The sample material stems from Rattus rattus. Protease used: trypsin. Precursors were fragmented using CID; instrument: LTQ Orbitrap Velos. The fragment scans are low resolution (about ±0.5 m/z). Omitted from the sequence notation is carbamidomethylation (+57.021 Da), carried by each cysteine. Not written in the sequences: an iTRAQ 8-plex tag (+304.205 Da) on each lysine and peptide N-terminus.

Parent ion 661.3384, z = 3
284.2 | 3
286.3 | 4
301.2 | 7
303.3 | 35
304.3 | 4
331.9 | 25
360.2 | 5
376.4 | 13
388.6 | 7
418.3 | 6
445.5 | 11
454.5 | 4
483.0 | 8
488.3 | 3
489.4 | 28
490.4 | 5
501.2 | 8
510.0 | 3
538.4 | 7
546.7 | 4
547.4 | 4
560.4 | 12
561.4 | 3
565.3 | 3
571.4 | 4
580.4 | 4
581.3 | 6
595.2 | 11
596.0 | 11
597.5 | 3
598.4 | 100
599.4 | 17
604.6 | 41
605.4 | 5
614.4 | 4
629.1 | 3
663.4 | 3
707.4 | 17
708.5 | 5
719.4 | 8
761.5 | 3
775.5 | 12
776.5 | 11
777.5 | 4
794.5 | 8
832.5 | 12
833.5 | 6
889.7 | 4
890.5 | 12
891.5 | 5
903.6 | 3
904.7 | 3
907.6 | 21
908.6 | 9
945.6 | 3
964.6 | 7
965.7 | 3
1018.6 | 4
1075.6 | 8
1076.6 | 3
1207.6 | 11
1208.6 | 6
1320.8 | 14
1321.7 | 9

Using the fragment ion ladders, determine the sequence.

Precursor neutral mass is 1980.993 Da (m/z 661.3384, charge state 3+).

y-ion ladder, read starting at the C-terminus, from H2O plus a proton (19.018):
y2 303.3: +284.3 = a mass that would fit F + H, or H + M(+15.99), or Q + R
y3 418.3: +115.0 = D
y4 565.3: +147.0 = a mass that would fit F, or M(+15.99)
y6 775.5: +210.2 = a mass that would fit L/I + P
y7 890.5: +115.0 = D
y8 1018.6: +128.1 = Q
y9 1075.6: +57.0 = G
Gap between the last y ion and the whole peptide (MH+): 906.4 = an open gap

Starting from a proton (1.007), the b series reads from the N-terminus:
b1 376.4: +375.4 = A with the terminal +304.21
b2 489.4: +113.0 = L/I
b3 560.4: +71.0 = A
b4 707.4: +147.0 = a mass that would fit F, or M(+15.99)
b5 794.5: +87.1 = S
b6 907.6: +113.1 = L/I
b7 964.6: +57.0 = G
b9 1207.6: +243.0 = a mass that would fit D + Q, or E + N, or G + W, or R + S
b10 1320.8: +113.2 = L/I

Joining the ladders at b 1320.8 and y 565.3: 96.9 = P

Combined: ALA{147.0}SLGQDLP{147.0}D{284.3}. These steps give only the mass of each gap. Each L may be isoleucine.

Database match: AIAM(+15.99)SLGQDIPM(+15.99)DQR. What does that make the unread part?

M(+15.99) accounts for the 147.0 gap (calc. 147.035).
M(+15.99) accounts for the 147.0 gap (calc. 147.035).
QR accounts for the 284.3 gap (calc. 284.160).
Peptide mass: 1980.992 Da (calculated).

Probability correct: 0.99
Explained peaks:
  286.3 y2-NH3+
  303.3 y2+
  331.9 y5++
  376.4 b1+
  418.3 y3+
  483.0 b7++
  489.4 b2+
  490.4 b2+ isotope
  510.0 y8++
  560.4 b3+
  561.4 b3+ isotope
  565.3 y4+
  595.2 y10++ or b9-H2O++
  604.6 b9++
  707.4 b4+
  708.5 b4+ isotope
  775.5 y6+
  794.5 b5+
  890.5 y7+
  891.5 y7+ isotope
  907.6 b6+
  908.6 b6+ isotope
  964.6 b7+
  965.7 b7+ isotope
  1018.6 y8+
  1075.6 y9+
  1076.6 y9+ isotope
  1207.6 b9+
  1208.6 b9+ isotope
  1320.8 b10+
  1321.7 b10+ isotope